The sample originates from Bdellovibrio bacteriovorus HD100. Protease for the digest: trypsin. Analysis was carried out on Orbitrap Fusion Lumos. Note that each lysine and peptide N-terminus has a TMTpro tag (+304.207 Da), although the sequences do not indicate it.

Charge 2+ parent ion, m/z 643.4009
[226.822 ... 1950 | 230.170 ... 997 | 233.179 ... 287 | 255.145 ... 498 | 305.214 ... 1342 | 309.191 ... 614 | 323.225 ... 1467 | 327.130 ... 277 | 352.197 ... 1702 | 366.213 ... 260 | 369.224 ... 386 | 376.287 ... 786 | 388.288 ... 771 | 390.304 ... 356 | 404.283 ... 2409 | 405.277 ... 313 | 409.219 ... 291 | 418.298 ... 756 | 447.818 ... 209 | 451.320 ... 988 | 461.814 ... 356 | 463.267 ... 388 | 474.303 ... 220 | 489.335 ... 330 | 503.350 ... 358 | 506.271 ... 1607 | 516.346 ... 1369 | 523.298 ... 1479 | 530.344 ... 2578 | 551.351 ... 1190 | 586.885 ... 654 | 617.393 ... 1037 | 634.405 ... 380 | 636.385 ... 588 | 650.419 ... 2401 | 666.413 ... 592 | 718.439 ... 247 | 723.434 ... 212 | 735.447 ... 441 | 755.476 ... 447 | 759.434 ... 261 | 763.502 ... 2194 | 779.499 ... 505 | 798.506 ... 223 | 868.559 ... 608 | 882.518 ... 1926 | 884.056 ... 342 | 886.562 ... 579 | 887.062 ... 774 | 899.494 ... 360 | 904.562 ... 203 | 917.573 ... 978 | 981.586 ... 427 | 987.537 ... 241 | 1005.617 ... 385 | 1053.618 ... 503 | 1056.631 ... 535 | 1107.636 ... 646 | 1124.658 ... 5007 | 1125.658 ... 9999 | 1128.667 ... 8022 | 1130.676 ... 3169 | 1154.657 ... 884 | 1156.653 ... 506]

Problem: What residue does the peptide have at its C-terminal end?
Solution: Arginine (R)

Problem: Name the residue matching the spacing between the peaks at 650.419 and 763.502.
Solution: It works out to 113.083, which fits leucine or isoleucine (L/I) (residue mass 113.084).

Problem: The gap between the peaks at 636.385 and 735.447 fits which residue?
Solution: Spacing 99.062 -> valine (V), residue mass 99.068.

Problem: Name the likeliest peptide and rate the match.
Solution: VFVLPGPPR
Confidence in the match: 0.99

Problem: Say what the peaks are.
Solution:
y3	369.224
y5	523.298
y6	636.385
y7	735.447
y8	882.518
b1	404.283
b2	551.351
b3	650.419
b4	763.502
b6	917.573
y2-NH3	255.145
y3-NH3	352.197
y4-NH3	409.219
y5-NH3	506.271
a1	376.287
whole tag	305.214

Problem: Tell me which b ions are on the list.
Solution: b1, b2, b3, b4 and b6.

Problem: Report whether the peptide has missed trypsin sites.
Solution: No.

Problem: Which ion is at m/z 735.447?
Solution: Assignment for m/z 735.447: y7, i.e. the last 7 residues (VLPGPPR), charge 1+.